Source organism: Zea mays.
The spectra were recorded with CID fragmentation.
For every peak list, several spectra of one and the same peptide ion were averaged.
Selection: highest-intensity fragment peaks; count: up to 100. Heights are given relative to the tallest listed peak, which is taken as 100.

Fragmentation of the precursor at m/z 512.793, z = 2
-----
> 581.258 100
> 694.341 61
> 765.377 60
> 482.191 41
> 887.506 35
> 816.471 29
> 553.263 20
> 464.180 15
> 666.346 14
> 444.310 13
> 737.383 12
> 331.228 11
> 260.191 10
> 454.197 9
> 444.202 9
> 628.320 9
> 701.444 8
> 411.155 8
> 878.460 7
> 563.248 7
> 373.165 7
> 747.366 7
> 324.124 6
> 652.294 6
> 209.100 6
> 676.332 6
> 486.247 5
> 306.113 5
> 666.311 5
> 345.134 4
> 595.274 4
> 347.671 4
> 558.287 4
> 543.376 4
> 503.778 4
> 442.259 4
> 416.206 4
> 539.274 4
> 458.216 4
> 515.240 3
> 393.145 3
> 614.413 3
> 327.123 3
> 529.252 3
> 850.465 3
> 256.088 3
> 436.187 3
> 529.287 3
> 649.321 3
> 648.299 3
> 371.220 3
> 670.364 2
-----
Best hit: HADSAVLALK - high, 99%
Molecular formula: C45H77N13O14; Bond coverage: 9 of 9
Annotation:
| m/z | ion |
|---|---|
| 209.100 | b2 |
| 260.191 | y2 |
| 306.113 | b3-H2O |
| 324.124 | b3 |
| 331.228 | y3 |
| 345.134 | internal ADSA |
| 347.671 | b7(2+) |
| 371.220 | internal SAVL |
| 373.165 | internal DSAV |
| 393.145 | b4-H2O |
| 411.155 | b4 |
| 444.310 | y4 |
| 454.197 | a5 |
| 464.180 | b5-H2O |
| 482.191 | b5 |
| 503.778 | parent-H2O(2+) |
| 543.376 | y5 |
| 553.263 | a6 |
| 563.248 | b6-H2O |
| 581.258 | b6 |
| 614.413 | y6 |
| 666.346 | a7 |
| 676.332 | b7-H2O |
| 694.341 | b7 |
| 701.444 | y7 |
| 737.383 | a8 |
| 747.366 | b8-H2O |
| 765.377 | b8 |
| 816.471 | y8 |
| 850.465 | a9 |
| 878.460 | b9 |
| 887.506 | y9 |